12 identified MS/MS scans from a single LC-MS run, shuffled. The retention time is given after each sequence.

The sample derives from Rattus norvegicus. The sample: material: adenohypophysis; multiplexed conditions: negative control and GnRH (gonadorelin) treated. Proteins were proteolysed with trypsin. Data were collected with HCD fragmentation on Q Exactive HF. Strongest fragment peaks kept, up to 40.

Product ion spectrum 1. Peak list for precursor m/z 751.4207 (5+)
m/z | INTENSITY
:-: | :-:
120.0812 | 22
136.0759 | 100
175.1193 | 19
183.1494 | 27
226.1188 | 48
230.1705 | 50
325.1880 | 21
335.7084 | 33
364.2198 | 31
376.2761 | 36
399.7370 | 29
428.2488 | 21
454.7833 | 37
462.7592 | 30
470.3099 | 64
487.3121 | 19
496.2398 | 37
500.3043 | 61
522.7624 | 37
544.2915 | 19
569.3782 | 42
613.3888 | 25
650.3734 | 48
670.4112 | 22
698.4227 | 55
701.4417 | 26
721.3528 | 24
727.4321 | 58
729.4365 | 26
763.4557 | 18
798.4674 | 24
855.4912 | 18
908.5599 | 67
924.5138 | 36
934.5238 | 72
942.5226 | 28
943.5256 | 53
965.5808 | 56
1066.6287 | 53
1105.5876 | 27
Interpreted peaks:
* 175.1193 = y1+ +R
* 470.3099 = y4+ +PVV
* 569.3782 = y5+ +V
* 698.4227 = y6+ +E
* 908.5599 = y8+ +PI
* 454.7833 = y8++
* 965.5808 = y9+ +G
* 1066.6287 = y10+ +T
* 943.5256 = y18++
* 500.3043 = b3+ +(+229.16)-GVN
* 613.3888 = b4+ +I
* 670.4112 = b5+ +G
* 727.4321 = b6+ +G
* 798.4674 = b7+ +A
* 855.4912 = b8+ +G
* 942.5226 = b9+ +S
* 1105.5876 = b10+ +Y
* 934.5238 = b14++
* 924.5138 = b9-H2O+
* 226.1188 = int. PQ
* 325.1880 = int. PQV
* 487.3121 = int. EK(+229.16)
* 496.2398 = int. PPTEA
* 650.3734 = int. YEK(+229.16)
* 763.4557 = int. IYEK(+229.16)
* 136.0759 = Imm-Y
* 230.1705 = cleaved tag
Possible identities:
#1 (+229.16)-GVNIGGAGSYIYEK(+229.16)PPTEAPQVTGPIEVPVVR (confidence 99%)
Recorded at 47.6 min

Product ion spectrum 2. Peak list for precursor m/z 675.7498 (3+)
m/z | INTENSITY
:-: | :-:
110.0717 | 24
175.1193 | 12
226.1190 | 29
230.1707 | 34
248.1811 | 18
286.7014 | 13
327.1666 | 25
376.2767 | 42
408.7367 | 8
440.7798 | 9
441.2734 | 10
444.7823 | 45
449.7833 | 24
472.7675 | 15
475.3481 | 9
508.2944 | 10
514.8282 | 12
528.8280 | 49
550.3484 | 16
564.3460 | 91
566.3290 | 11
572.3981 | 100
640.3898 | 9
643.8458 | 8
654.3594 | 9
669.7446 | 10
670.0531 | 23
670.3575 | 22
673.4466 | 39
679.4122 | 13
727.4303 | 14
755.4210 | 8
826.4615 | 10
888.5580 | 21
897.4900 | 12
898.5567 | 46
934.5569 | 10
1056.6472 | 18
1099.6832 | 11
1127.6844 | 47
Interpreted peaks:
* 376.2767 = y1+ +K(+229.16)
* 475.3481 = y2+ +V
* 572.3981 = y3+ +P
* 286.7014 = y3++
* 673.4466 = y4+ +T
* 898.5567 = y6+ +PQ
* 449.7833 = y6++
* 888.5580 = b4+
* 444.7823 = b4++
* 1056.6472 = b6+ +PA
* 528.8280 = b6++
* 1127.6844 = b7+ +A
* 564.3460 = b7++
* 727.4303 = b10++ +PQT
* 440.7798 = y6-H2O++
* 441.2734 = y6-NH3++
* 1099.6832 = a7+
* 669.7446 = parent-H2O+++
* 226.1190 = int. PQ
* 327.1666 = int. PQT
* 230.1707 = cleaved tag
Possible identities:
#1 (+229.16)-TK(+229.16)AEPAAPQTPVK(+229.16) (confidence 99%)
Recorded at 24.1 min

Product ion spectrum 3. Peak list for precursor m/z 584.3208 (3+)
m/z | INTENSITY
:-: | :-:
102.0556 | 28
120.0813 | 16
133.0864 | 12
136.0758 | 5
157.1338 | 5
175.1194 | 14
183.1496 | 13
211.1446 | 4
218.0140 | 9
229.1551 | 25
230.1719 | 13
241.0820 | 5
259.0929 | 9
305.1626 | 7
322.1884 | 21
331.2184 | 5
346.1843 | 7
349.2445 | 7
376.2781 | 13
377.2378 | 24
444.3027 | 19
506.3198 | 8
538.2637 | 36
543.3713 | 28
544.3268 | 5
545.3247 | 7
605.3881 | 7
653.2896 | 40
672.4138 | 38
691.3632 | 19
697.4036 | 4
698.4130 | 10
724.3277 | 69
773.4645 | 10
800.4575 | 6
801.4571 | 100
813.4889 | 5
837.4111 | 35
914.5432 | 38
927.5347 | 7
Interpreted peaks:
* 175.1194 = y1+ +R
* 322.1884 = y2+ +F
* 538.2637 = y4+ +SE
* 653.2896 = y5+ +D
* 724.3277 = y6+ +A
* 837.4111 = y7+ +L
* 331.2184 = b1+ +(+229.16)-T
* 444.3027 = b2+ +I
* 543.3713 = b3+ +V
* 672.4138 = b4+ +E
* 801.4571 = b5+ +E
* 914.5432 = b6+ +L
* 305.1626 = y2-NH3+
* 773.4645 = a5+
* 241.0820 = int. EE-H2O
* 259.0929 = int. EE
* 102.0556 = Imm-E
* 120.0813 = Imm-F
* 230.1719 = cleaved tag
Possible identities:
#1 (+229.16)-TIVEELLADSEFR (confidence 99%)
Recorded at 53.9 min

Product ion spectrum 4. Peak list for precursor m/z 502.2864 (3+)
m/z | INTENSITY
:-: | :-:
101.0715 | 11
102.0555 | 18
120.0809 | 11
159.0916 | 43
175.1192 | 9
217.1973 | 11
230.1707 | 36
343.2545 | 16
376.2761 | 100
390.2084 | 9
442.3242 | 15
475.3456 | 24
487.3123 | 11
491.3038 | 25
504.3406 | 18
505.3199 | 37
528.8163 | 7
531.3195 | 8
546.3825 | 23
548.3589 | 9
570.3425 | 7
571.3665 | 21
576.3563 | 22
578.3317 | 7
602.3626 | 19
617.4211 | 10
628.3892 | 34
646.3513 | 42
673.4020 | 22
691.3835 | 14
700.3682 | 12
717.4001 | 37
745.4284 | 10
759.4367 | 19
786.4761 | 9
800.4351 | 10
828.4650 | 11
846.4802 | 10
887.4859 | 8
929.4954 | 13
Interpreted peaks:
* 376.2761 = y1+ +K(+229.16)
* 505.3199 = y2+ +E
* 576.3563 = y3+ +A
* 691.3835 = y4+ +D
* 343.2545 = b1+ +(+229.16)-I
* 442.3242 = b2+ +V
* 571.3665 = b3+ +E
* 628.3892 = b4+ +G
* 929.4954 = b6+ +WD
* 487.3123 = y2-H2O+
* 102.0555 = Imm-E
* 159.0916 = Imm-W
* 230.1707 = cleaved tag
Possible identities:
#1 (+229.16)-IVEGWDAEK(+229.16) (confidence 99%)
Probable second peptide in the scan: (+229.16)-AVTSEIAVLQSR, charge 3, m/z 501.63; its peaks: y1+ 175.1192, y3+ 390.2084, y5+ 602.3626, y6+ 673.4020, b5+ 717.4001
Recorded at 40.3 min

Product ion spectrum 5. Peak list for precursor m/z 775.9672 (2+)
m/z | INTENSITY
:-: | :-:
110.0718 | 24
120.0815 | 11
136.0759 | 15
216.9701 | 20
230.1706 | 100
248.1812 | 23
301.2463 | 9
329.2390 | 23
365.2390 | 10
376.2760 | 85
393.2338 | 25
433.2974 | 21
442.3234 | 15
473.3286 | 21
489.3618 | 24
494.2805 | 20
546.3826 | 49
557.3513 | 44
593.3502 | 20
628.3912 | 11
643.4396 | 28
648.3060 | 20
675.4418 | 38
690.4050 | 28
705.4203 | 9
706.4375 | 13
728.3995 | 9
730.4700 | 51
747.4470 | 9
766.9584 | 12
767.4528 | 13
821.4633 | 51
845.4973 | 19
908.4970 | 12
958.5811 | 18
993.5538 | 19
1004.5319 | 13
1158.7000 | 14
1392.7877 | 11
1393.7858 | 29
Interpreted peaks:
* 376.2760 = y1+ +K(+229.16)
* 433.2974 = y2+ +G
* 546.3826 = y3+ +L
* 643.4396 = y4+ +P
* 730.4700 = y5+ +S
* 845.4973 = y6+ +D
* 958.5811 = y7+ +L
* 1158.7000 = y9+ +TV
* 393.2338 = b1+ +(+229.16)-Y
* 494.2805 = b2+ +T
* 593.3502 = b3+ +V
* 706.4375 = b4+ +L
* 821.4633 = b5+ +D
* 908.4970 = b6+ +S
* 365.2390 = a1+
* 766.9584 = parent-H2O++
* 767.4528 = parent-NH3++
* 136.0759 = Imm-Y
* 230.1706 = cleaved tag
Possible identities:
#1 (+229.16)-YTVLDSPLGK(+229.16) (confidence 99%)
Recorded at 44.6 min

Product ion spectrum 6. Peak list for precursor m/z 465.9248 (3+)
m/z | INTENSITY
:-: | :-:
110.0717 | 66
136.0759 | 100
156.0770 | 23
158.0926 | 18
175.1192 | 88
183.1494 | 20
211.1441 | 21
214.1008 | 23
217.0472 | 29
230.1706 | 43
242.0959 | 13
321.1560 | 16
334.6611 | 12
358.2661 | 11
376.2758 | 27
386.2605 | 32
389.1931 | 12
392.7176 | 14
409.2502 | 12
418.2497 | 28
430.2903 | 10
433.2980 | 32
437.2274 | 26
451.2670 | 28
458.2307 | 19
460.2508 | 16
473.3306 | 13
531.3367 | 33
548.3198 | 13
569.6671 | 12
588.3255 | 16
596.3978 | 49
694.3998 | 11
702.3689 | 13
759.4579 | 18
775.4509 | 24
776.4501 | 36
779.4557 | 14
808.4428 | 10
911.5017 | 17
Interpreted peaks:
* 175.1192 = y1+ +R
* 451.2670 = y3+ +YL
* 588.3255 = y4+ +H
* 702.3689 = y5+ +N
* 418.2497 = b2+ +(+229.16)-ST
* 531.3367 = b3+ +L
* 694.3998 = b4+ +Y
* 808.4428 = b5+ +N
* 158.0926 = y1-NH3+
* 460.2508 = parent-NH3+++
* 110.0717 = Imm-H
* 136.0759 = Imm-Y
* 230.1706 = cleaved tag
Possible identities:
#1 (+229.16)-STLYNHYLR (confidence 99%)
Recorded at 26.0 min

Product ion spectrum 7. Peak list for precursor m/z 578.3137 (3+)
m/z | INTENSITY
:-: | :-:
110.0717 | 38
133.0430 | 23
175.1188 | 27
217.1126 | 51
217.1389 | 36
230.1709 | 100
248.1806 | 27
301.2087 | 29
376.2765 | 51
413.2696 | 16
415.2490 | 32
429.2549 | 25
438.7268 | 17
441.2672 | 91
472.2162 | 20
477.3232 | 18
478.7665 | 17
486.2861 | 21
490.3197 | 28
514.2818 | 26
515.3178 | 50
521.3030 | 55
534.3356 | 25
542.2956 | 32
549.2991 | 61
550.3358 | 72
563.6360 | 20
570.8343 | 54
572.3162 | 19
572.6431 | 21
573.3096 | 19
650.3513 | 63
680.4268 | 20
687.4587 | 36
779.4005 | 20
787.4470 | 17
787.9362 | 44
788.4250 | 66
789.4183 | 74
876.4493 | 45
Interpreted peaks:
* 376.2765 = y1+ +K(+229.16)
* 490.3197 = y2+ +N
* 650.3513 = y3+ +C(+57.02)
* 779.4005 = y4+ +E
* 876.4493 = y5+ +P
* 438.7268 = y5++
* 542.2956 = b7++
* 680.4268 = b4-NH3+
* 572.3162 = parent-H2O+++
* 572.6431 = parent-NH3+++
* 133.0430 = Imm-C(cam)
* 230.1709 = cleaved tag
Possible identities:
#1 (+229.16)-RPITC(+57.02)PEC(+57.02)NK(+229.16) (confidence 99%)
Recorded at 17.5 min

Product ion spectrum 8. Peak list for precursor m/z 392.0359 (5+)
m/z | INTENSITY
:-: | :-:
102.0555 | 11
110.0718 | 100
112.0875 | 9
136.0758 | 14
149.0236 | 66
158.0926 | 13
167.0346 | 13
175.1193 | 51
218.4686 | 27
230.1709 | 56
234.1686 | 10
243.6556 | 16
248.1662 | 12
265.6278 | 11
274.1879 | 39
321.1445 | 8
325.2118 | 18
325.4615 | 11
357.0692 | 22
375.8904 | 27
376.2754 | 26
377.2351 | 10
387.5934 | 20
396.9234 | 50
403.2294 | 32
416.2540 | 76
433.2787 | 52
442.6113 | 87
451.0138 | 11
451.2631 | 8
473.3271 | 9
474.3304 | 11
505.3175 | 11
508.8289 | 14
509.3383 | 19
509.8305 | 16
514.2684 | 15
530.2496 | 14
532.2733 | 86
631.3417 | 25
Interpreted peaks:
* 175.1193 = y1+ +R
* 274.1879 = y2+ +V
* 403.2294 = y3+ +E
* 532.2733 = y4+ +E
* 631.3417 = y5+ +V
* 375.8904 = y7+++ +K(+229.16)H
* 416.2540 = b3++ +(+229.16)-EK(+229.16)D
* 396.9234 = b4+++ +K(+229.16)
* 442.6113 = b5+++ +H
* 158.0926 = y1-NH3+
* 102.0555 = Imm-E
* 110.0718 = Imm-H
* 112.0875 = Imm-R-NH3
* 230.1709 = cleaved tag
Possible identities:
#1 (+229.16)-EK(+229.16)DK(+229.16)HVEEVR (confidence 99%)
Recorded at 13.2 min

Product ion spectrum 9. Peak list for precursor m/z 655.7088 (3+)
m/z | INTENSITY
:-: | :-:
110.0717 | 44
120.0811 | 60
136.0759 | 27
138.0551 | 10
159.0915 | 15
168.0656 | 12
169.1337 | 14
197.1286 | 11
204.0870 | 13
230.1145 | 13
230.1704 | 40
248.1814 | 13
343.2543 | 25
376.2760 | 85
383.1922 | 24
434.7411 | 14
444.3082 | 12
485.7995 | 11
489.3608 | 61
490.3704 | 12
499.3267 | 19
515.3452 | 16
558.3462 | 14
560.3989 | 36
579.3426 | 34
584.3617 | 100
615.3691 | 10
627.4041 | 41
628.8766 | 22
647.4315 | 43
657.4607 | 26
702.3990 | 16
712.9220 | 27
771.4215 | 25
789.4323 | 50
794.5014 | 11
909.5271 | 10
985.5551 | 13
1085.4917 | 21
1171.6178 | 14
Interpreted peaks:
* 376.2760 = y1+ +K(+229.16)
* 489.3608 = y2+ +I
* 560.3989 = y3+ +A
* 647.4315 = y4+ +S
* 794.5014 = y5+ +F
* 909.5271 = y6+ +D
* 558.3462 = b3+ +(+229.16)-NTI
* 615.3691 = b4+ +G
* 702.3990 = b5+ +S
* 789.4323 = b6+ +S
* 985.5551 = b8+ +PV
* 1171.6178 = b10+ +AD
* 771.4215 = b6-H2O+
* 169.1337 = int. PV-CO
* 197.1286 = int. PV
* 383.1922 = int. PVAD
* 120.0811 = Imm-F
* 230.1704 = cleaved tag
Possible identities:
#1 (+229.16)-NTIGSSPVADFSAIK(+229.16) (confidence 99%)
Recorded at 45.8 min

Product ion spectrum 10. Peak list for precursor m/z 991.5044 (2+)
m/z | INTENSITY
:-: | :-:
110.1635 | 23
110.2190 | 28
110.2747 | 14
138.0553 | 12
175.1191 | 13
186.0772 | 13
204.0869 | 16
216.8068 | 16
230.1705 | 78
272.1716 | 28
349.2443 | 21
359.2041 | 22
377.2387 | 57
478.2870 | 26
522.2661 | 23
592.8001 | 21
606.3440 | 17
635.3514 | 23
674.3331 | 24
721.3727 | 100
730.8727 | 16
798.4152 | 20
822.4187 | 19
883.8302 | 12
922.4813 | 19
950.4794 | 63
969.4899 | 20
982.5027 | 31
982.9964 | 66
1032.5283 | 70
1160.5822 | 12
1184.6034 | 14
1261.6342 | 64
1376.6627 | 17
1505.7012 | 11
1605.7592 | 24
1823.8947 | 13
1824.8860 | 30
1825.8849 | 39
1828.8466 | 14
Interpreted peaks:
* 175.1191 = y1+ +R
* 272.1716 = y2+ +P
* 359.2041 = y3+ +S
* 522.2661 = y4+ +Y
* 635.3514 = y5+ +I
* 798.4152 = y6+ +Y
* 1032.5283 = y8+ +PH
* 1160.5822 = y9+ +Q
* 1261.6342 = y10+ +T
* 1376.6627 = y11+ +D
* 1605.7592 = y13+ +TQ
* 377.2387 = b1+ +(+229.16)-F
* 478.2870 = b2+ +T
* 606.3440 = b3+ +Q
* 721.3727 = b4+ +D
* 822.4187 = b5+ +T
* 950.4794 = b6+ +Q
* 592.8001 = b8++ +PH
* 674.3331 = b9++ +Y
* 730.8727 = b10++ +I
* 349.2443 = a1+
* 922.4813 = a6+
* 982.5027 = parent-H2O++
* 982.9964 = parent-NH3++
* 230.1705 = cleaved tag
Possible identities:
#1 (+229.16)-FTQDTQPHYIYSPR (confidence 99%)
Recorded at 30.6 min

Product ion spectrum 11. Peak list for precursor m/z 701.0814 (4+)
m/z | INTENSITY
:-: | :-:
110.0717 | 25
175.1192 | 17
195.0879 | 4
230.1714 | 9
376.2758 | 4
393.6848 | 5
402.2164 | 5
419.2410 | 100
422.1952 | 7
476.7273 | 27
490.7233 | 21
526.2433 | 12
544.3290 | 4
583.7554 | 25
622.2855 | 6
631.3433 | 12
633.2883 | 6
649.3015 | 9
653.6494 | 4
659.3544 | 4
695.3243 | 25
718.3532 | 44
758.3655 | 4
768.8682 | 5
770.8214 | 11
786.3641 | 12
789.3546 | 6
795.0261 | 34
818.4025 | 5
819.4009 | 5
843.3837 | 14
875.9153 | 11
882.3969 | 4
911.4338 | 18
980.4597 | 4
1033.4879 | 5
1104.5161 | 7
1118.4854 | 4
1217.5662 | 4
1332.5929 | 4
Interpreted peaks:
* 175.1192 = y1+ +R
* 419.2410 = y3+ +PF
* 718.3532 = y6+ +PSD
* 631.3433 = y9++ +AK(+229.16)D
* 768.8682 = y11++ +C(+57.02)D
* 818.4025 = y12++ +V
* 875.9153 = y13++ +D
* 911.4338 = y14++ +A
* 653.6494 = y15+++ +H
* 649.3015 = b3+ +(+229.16)-C(+57.02)VC(+57.02)
* 786.3641 = b4+ +H
* 393.6848 = b4++
* 843.3837 = b5+ +G
* 422.1952 = b5++
* 490.7233 = b6++ +H
* 526.2433 = b7++ +A
* 583.7554 = b8++ +D
* 633.2883 = b9++ +V
* 770.8214 = b11++ +C(+57.02)D
* 695.3243 = b14+++ +AK(+229.16)D
* 795.0261 = b17+++ +PSD
* 402.2164 = y3-NH3+
* 1033.4879 = b14-H2O++
* 758.3655 = a4+
* 195.0879 = int. HG
* 544.3290 = int. DAK(+229.16)
* 659.3544 = int. DAK(+229.16)D
* 110.0717 = Imm-H
* 230.1714 = cleaved tag
Possible identities:
#1 (+229.16)-C(+57.02)VC(+57.02)HGHADVC(+57.02)DAK(+229.16)DPSDPFR (confidence 99%)
Recorded at 23.6 min

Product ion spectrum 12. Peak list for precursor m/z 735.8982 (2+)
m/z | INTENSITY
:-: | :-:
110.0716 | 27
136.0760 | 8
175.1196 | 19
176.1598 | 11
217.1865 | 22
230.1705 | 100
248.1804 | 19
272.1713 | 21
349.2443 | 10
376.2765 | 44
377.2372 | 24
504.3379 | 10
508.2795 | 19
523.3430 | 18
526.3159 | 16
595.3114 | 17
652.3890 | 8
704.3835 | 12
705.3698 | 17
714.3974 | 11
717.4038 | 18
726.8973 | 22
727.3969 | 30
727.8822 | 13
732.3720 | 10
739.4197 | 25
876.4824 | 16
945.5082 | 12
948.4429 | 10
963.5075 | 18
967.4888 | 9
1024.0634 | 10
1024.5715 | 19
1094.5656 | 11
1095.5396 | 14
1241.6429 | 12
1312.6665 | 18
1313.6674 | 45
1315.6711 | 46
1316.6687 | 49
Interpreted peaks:
* 376.2765 = y1+ +K(+229.16)
* 523.3430 = y2+ +F
* 652.3890 = y3+ +E
* 739.4197 = y4+ +S
* 876.4824 = y5+ +H
* 963.5075 = y6+ +S
* 1094.5656 = y7+ +M
* 377.2372 = b1+ +(+229.16)-F
* 508.2795 = b2+ +M
* 595.3114 = b3+ +S
* 732.3720 = b4+ +H
* 948.4429 = b6+ +SE
* 945.5082 = y6-H2O+
* 349.2443 = a1+
* 726.8973 = parent-H2O++
* 110.0716 = Imm-H
* 230.1705 = cleaved tag
* 727.3969 = parent-H2O++ iso1
Possible identities:
#1 (+229.16)-FMSHSEFK(+229.16) (confidence 99%)
Recorded at 29.8 min